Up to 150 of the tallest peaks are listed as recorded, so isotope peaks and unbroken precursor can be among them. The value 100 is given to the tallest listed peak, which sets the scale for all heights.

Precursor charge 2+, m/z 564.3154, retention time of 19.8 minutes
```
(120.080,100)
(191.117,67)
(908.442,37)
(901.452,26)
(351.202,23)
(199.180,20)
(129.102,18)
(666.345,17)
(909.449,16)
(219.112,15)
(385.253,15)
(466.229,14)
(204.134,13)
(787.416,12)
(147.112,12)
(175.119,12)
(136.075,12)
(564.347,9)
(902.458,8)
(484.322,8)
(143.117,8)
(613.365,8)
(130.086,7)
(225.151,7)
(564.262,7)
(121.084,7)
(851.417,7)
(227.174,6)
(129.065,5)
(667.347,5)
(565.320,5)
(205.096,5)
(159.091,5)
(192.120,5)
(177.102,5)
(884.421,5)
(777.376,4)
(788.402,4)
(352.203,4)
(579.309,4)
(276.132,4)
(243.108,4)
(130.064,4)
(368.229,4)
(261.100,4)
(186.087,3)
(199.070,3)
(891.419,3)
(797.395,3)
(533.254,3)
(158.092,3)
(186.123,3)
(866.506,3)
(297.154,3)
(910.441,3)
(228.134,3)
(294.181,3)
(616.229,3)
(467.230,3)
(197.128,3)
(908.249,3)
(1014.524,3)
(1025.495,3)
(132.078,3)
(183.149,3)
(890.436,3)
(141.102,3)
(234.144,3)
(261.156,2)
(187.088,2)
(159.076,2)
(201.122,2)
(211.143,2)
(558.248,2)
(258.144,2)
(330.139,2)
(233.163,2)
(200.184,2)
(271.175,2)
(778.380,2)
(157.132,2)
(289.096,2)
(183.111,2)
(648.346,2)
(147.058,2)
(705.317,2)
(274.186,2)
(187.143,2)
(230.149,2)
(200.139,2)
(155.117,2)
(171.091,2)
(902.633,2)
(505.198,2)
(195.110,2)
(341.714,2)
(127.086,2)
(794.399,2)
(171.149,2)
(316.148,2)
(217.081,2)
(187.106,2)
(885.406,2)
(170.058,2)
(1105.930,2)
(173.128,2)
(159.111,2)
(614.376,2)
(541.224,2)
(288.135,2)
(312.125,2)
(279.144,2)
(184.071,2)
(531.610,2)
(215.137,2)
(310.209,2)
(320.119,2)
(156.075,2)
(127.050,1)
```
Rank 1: LLNC(pam)EVPLR
Conf.: high, 90%
Formula: C49H86N14O14S
Backbone bonds with an ion: 7 of 8
Neutral mass: 1126.616 Da
Order not fixed by the main ion series: P7-L8
Assignments: 175.119 y(1); 385.253 y(3); 484.322 y(4); 613.365 y(5); 787.416 y(6); 901.452 y(7); 1014.524 y(8); 227.174 b(2); 158.092 y(1)-NH3; 271.175 y(2)-NH3; 368.229 y(3)-NH3; 884.421 y(7)-NH3; 199.180 a(2); 200.184 a(2) isotope; 902.458 y(7) isotope

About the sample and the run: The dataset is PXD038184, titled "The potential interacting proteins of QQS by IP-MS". The analysed material came from Arabidopsis thaliana. Sample details: material: anthers; time: flower stage 12-15; extract: immunoprecipitate. Enzyme used for proteolysis: trypsin. Spectra from LTQ, fragmentation method HCD.